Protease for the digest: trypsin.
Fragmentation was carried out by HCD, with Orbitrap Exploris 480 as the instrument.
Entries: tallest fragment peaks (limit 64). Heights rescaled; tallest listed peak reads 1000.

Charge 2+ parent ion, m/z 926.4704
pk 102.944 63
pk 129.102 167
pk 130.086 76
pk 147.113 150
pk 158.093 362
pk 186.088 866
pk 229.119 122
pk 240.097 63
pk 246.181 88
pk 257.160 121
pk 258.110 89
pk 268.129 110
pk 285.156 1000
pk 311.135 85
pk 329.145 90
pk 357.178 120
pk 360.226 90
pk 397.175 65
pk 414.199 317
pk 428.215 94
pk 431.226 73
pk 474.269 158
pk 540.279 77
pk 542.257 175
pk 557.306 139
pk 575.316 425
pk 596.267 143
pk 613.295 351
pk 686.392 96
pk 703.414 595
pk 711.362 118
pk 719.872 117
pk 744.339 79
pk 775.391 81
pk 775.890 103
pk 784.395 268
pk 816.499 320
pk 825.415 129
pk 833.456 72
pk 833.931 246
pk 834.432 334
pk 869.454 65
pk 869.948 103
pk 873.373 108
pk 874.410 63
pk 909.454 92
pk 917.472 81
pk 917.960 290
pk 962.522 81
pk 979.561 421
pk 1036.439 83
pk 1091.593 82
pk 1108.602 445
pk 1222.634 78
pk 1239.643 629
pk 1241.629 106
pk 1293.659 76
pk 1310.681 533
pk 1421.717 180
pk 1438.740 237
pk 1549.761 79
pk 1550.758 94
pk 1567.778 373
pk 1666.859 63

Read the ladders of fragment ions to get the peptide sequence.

Precursor record: m/z 926.4704 | charge 2+ | neutral mass 1850.926 Da.

From a start of water plus a proton (19.018), the y ions read from the C-terminal end:
y1 147.113: +128.095 = K
y2 246.181: +99.068 = V
y3 360.226: +114.045 = N
y4 474.269: +114.043 = N
y5 575.316: +101.047 = T
y6 703.414: +128.098 = K
y7 816.499: +113.085 = L/I
y8 979.561: +163.062 = Y
y9 1108.602: +129.041 = E
y10 1239.643: +131.041 = M
y11 1310.681: +71.038 = A
y12 1438.740: +128.059 = Q
y13 1567.778: +129.038 = E
y14 1666.859: +99.081 = V
The gap from the last y ion to the whole peptide (MH+) is 185.07, which corresponds to perhaps A + N, or G + Q (order unknown)

b series, read from the N-terminus, beginning at a proton (1.007):
b2 186.088: +185.081 = perhaps A + N, or G + Q (order unknown)
b3 285.156: +99.068 = V
b4 414.199: +129.043 = E
b5 542.257: +128.058 = Q
b6 613.295: +71.038 = A
b7 744.339: +131.044 = M
b8 873.373: +129.034 = E
b9 1036.439: +163.066 = Y

Sequence with mass gaps: {185.081}VEQAMEYLKTNNVK. Read L as L or I.

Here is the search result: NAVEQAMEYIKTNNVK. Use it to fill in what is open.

185.081 = NA (calculated 185.080)
The peptide's calculated mass is 1850.920 Da.

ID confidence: very high
Labelled peaks: 285.156 (b3), 186.088 (b2), 1239.643 (y10), 703.414 (y6), 1310.681 (y11), 1108.602 (y9), 575.316 (y5), 979.561 (y8), 1567.778 (y13), 158.093 (a2), 613.295 (b6), 834.432 (y14++ isotope), 816.499 (y7), 414.199 (b4), 917.960 (precursor-NH3++), 784.395 (y13++), 833.931 (y14++), 1438.740 (y12), 1421.717 (y12-NH3), 542.257 (b5), 129.102 (y1-H2O), 474.269 (y4), 147.113 (y1), 596.267 (b6-NH3), 557.306 (y5-H2O), 825.415 (y14-NH3++), 229.119 (int VE), 257.160 (a3), 357.178 (int VEQ), 711.362 (y12-NH3++), 719.872 (y12++), 268.129 (b3-NH3), 873.373 (b8), 775.890 (y13-NH3++), 869.948 (y15++ isotope), 686.392 (y6-NH3), 1550.758 (y13-NH3), 428.215 (int AVEQ), 360.226 (y3), 329.145 (int EQA), 258.110 (int EQ), 246.181 (y2), 311.135 (int EQA-H2O), 1036.439 (b9), 775.391 (y13-H2O++), 917.472 (precursor-H2O++), 962.522 (y8-NH3), 744.339 (b7), 1549.761 (y13-H2O), 1293.659 (y11-NH3), 130.086 (y1-NH3), 869.454 (y15++), 397.175 (b4-NH3), 240.097 (int EQ-H2O), 1666.859 (y14)